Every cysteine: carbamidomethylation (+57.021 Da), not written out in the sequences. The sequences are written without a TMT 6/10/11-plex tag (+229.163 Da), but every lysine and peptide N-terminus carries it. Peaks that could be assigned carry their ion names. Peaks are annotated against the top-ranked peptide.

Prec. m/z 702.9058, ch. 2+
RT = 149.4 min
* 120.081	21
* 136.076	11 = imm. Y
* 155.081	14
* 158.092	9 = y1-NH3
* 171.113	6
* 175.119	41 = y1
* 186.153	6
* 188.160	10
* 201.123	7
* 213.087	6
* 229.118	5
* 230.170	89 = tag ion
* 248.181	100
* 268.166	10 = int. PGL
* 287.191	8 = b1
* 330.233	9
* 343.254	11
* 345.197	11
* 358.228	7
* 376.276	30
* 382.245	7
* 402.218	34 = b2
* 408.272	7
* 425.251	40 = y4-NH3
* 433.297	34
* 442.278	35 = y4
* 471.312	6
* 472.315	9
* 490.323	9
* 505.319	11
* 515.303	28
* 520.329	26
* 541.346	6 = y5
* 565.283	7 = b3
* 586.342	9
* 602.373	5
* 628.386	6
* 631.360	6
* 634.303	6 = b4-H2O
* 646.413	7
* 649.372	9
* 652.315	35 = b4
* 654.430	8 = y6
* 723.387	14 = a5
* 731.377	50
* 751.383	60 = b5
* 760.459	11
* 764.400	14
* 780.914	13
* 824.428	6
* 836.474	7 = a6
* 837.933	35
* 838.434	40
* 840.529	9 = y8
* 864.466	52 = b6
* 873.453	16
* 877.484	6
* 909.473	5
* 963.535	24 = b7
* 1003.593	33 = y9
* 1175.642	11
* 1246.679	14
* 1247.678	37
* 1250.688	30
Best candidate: GDYSVLVPGLR
Confidence: 0.99
Formula: C61[13C]4H106N15[15N]O18 | Bond coverage: 8 of 10 | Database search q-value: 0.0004 | From protein: Prolow-density lipoprotein receptor-related protein 1 (LRP1, Q07954) | Protein positions: 1287-1297 | Protein's organism: Homo sapiens | Residues whose order the peaks leave open: P8-L10

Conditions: Material from Homo sapiens was analysed. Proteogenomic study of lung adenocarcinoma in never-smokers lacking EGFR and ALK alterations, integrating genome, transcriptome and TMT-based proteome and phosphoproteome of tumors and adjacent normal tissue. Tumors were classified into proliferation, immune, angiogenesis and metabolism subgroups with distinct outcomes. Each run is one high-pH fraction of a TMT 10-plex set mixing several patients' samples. Recorded for this sample: material: lung tissue; clinical group: never-smoker lung adenocarcinoma without EGFR or ALK alteration; extract: tryptic peptides, high-pH reversed-phase fraction, global proteome; fraction: 6. Peptides were generated by digestion with trypsin. The spectra come from Q Exactive, and fragmentation was by HCD.